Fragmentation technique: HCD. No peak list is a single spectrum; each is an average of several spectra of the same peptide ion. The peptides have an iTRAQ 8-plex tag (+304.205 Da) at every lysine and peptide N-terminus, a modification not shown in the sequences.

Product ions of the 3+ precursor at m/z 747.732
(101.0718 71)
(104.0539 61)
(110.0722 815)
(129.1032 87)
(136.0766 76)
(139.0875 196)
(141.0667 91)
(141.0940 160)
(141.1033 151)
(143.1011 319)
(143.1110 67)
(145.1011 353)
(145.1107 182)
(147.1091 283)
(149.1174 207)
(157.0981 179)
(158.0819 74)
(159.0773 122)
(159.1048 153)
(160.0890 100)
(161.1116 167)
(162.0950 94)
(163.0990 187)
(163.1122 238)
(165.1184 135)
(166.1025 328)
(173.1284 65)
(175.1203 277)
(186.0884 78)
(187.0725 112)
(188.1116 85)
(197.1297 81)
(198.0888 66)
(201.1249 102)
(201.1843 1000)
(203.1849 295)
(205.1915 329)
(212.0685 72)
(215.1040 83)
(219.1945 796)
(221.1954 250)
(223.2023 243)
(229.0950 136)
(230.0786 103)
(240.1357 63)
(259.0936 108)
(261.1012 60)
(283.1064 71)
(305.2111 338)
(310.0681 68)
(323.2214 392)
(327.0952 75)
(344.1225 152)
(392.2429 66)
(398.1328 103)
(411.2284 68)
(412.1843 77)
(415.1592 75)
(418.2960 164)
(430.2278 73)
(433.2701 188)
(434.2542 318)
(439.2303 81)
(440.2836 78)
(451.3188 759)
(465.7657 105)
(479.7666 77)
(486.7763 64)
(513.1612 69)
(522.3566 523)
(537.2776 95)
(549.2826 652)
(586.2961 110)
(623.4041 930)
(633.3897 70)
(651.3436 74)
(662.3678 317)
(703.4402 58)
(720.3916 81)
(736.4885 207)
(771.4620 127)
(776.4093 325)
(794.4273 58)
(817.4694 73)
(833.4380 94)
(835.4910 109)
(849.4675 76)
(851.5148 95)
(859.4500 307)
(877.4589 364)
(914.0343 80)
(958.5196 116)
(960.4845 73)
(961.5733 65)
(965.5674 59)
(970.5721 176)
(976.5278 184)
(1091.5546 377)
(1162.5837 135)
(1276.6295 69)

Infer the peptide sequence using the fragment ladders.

The neutral mass of the precursor (m/z 747.732, 3+) is 2240.174 Da.

With water plus a proton (19.018) as the starting point, the y ladder from the C-terminus reads:
y1 451.3188: +432.3010 = K(+304.21)
y2 522.3566: +71.0378 = A
y3 623.4041: +101.0475 = T
y4 736.4885: +113.0844 = L/I
y5 851.5148: +115.0263 = D
y6 965.5674: +114.0526 = N
From the last y ion to the whole peptide (MH+): 1275.61 = an unread stretch

Reading the b ions from the N-terminus, with a proton (1.007) as the start:
b1 434.2542: +433.2469 = E with the terminal +304.21
b2 549.2826: +115.0284 = D
b3 662.3678: +113.0852 = L/I
b(n) 776.4093: +114.0415 = maybe N, or G + G
b(n) 877.4589: +101.0496 = T
b(n) 976.5278: +99.0689 = V
b(n) 1091.5546: +115.0268 = D
b(n) 1162.5837: +71.0291 = A
b(n) 1276.6295: +114.0458 = N

What the steps support is EDL[114.0415 Da]TVDANNDLTAK; they leave the rest open. Any L could be I.

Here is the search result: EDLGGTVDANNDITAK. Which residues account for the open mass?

Gap 114.0415 -> GG (114.043)
Its calculated mass is 2240.175 Da, and the precursor gives 2240.174.

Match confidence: 99%
Annotation: 451.3188 = y1; 522.3566 = y2; 623.4041 = y3; 736.4885 = y4; 851.5148 = y5; 965.5674 = y6; 434.2542 = b1; 549.2826 = b2; 662.3678 = b3; 776.4093 = b5; 877.4589 = b6; 976.5278 = b7; 1091.5546 = b8; 1162.5837 = b9; 1276.6295 = b10; 859.4500 = b6-H2O; 958.5196 = b7-H2O; 849.4675 = a6; 344.1225 = internal NND; 415.1592 = internal DANN; 305.2111 = intact tag